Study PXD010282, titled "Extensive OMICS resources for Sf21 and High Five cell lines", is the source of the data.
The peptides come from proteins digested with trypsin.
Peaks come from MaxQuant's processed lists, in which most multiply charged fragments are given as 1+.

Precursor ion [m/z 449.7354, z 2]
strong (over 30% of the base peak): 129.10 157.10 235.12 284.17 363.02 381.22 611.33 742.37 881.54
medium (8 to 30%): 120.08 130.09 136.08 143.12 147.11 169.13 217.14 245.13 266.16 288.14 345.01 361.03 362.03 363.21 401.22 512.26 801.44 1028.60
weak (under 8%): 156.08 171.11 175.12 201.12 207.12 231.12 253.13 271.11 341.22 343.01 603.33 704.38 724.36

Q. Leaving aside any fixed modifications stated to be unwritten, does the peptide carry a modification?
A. Yes. Reportable: carbamylation on the N-terminus.

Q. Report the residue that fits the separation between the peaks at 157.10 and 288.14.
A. The spacing of 131.04 matches methionine (M), whose residue mass is 131.04.

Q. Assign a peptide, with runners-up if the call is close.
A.
* [Carbamyl]-IMVMPHK, probable

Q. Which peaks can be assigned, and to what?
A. [(129.10, "a1"), (130.09, "y1-NH3"), (147.11, "y1"), (157.10, "b1"), (207.12, "internal-PH-CO"), (231.12, "internal-MV"), (235.12, "internal-PH"), (266.16, "y2-H2O"), (284.17, "y2"), (288.14, "b2"), (363.21, "y3-H2O"), (381.22, "y3"), (512.26, "y4"), (611.33, "y5"), (742.37, "y6")]

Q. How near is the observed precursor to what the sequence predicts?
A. Calculated m/z: 449.7355; error: -0.2 ppm.

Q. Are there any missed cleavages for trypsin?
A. Zero.

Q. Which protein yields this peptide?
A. Zinc finger CCHC domain-containing protein 24-like (LOC113497484, A0A7E5VWZ5, Trichoplusia ni), residues 42 to 48.